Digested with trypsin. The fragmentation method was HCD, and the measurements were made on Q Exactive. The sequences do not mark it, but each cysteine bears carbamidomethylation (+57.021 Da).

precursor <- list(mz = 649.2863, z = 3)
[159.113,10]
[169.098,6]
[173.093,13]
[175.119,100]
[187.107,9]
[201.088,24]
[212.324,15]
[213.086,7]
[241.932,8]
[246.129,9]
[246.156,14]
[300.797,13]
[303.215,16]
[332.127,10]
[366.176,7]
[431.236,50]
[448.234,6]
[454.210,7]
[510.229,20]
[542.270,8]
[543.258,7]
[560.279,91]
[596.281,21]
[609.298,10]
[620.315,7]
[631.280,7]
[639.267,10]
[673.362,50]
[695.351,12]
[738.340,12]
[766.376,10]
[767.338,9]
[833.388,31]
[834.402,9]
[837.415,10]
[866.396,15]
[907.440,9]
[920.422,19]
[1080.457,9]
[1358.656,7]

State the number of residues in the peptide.
17 residues in total.

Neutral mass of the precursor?
Taking the proton mass 1.00728 off the m/z and then multiplying by 3 gives 1944.837 Da.

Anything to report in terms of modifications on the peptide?
No, nothing to report.

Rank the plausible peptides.
VSEGHVEQCSCIEGQAR, probability 99%

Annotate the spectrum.
a2	159.113
b2-H2O	169.098
y1	175.119
b2	187.107
y2	246.156
internal HVE	366.176
y4	431.236
b5	510.229
y5-H2O	542.270
y5-NH3	543.258
y5	560.279
b6	609.298
y6	673.362
b7	738.340
y7	833.388
b8	866.396
y8	920.422
y9	1080.457